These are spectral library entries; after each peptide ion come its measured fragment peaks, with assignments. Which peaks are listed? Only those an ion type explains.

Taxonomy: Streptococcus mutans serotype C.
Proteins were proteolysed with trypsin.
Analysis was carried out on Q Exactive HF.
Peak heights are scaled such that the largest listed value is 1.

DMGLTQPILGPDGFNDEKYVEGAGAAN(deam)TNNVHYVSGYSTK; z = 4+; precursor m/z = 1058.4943
304.0956=1.00 <b3>; 324.2267=0.18 <internal PIL>; 335.1926=0.16 <y3>; 339.2019=0.03 <internal QPI>; 381.2491=0.05 <internal PILG>; 383.1942=0.04 <internal LGPD>; 389.1836=0.20 <a4>; 417.1801=0.29 <b4>; 498.2529=0.03 <y4>; 500.2151=0.20 <b5-H2O>
518.2277=0.22 <b5>; 555.2732=0.12 <y5>; 593.3311=0.12 <internal PILGPD>; 628.2779=0.23 <b6-H2O>; 629.2700=0.06 <b6-NH3>; 642.3073=0.35 <y6>; 646.2767=0.16 <b6>; 735.3538=0.12 <y13++>; 741.3795=0.26 <y7>; 792.8616=0.06 <y14++>
828.3884=0.07 <y15++>; 856.4183=0.03 <b8>; 892.4139=0.11 <y17++>; 904.4398=0.29 <y8>; 956.4467=0.11 <y19++>; 1041.4994=0.39 <y9>; 1088.1545=0.13 <y31+++>; 1140.5638=0.06 <y10>; 1195.9153=0.08 <y34+++>; 1254.5963=0.14 <y11>
1280.5970=0.05 <y24++>; 1368.6315=0.05 <y12>; 1469.6783=0.14 <y13>; 1497.1714=0.06 <y28++>; 1584.7311=0.22 <y14>; 1631.7078=0.12 <y31++>; 1655.7488=0.13 <y15>; 1783.8180=0.14 <y17>
ID confidence: highly likely
Other candidates: DMGLTQPILGPDGFNDEKYVEGAGAANTN(deam)NVHYVSGYSTK (less likely)